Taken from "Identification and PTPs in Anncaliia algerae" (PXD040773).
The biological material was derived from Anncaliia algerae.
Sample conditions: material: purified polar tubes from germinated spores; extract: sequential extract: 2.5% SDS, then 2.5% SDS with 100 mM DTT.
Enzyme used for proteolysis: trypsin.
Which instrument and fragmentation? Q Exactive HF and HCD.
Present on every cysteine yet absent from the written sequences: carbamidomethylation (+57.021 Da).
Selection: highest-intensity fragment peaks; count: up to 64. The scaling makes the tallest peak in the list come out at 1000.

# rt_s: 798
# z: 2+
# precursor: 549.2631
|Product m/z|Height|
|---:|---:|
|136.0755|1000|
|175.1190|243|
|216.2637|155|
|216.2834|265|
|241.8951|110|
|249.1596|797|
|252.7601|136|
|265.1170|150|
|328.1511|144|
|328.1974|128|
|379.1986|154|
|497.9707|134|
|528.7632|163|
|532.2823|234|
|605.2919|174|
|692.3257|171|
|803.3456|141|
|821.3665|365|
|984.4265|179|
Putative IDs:
* IYESPETMK (99%)
Molecular formula: C48H76N10O17S | Bond coverage: 5 of 8 | Organism: Anncaliia algerae
Labelled peaks: immonium Y = 136.0755, a2 = 249.1596, internal PET = 328.1511, y3 = 379.1986, y5 = 605.2919, y6 = 692.3257, y7 = 821.3665, y8 = 984.4265